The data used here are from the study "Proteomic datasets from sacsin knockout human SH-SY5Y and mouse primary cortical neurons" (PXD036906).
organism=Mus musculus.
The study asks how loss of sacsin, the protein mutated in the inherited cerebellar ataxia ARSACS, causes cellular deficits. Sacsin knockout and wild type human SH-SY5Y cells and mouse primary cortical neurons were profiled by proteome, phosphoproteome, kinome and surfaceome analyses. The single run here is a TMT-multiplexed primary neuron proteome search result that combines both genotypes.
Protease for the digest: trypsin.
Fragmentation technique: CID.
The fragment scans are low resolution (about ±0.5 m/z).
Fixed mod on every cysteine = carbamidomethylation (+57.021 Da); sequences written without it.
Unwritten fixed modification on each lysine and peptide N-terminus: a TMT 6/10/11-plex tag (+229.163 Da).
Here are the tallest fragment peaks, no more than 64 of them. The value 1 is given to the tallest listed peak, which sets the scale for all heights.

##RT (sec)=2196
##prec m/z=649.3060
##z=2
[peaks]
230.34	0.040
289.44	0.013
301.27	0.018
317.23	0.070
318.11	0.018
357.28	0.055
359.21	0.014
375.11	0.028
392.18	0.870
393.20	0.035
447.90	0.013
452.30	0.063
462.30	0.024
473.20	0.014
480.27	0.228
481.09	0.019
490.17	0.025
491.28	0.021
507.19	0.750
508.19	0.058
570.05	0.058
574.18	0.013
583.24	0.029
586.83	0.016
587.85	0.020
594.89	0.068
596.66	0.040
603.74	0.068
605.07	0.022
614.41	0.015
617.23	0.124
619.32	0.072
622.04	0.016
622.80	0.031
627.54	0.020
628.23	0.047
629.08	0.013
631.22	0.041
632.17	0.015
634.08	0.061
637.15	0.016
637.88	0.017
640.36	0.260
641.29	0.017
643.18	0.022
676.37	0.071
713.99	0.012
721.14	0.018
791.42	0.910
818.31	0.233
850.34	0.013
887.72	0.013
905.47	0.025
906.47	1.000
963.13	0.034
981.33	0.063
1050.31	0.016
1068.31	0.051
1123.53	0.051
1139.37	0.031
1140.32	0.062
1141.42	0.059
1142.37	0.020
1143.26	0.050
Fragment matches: 392.18 [y3 +GCR], 507.19 [y4 +D], 818.31 [y7 +PVD], 981.33 [y8 +Y], 317.23 [b1 +S], 480.27 [b2 +Y], 676.37 [b4 +PV], 791.42 [b5 +D], 906.47 [b6 +D], 1123.53 [b8 +GC], 375.11 [y3-NH3], 490.17 [y4-NH3], 462.30 [b2-H2O], 452.30 [a2], 640.36 [parent-H2O++], 393.20 [y3 M+1], 481.09 [b2 M+1], 508.19 [y4 M+1]
Interpretation: SYPVDDGCR - confident, 99%
Modifications: only the fixed ones
Chemical formula: C51[13C]4H85N14[15N]O19S
Precursor error: +0.2 ppm
Cleavages seen: 6 of 8
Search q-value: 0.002
From protein: Tubulin-folding cofactor B (Tbcb, Q9D1E6)
Position in protein: 76-84
Protein's organism: Mus musculus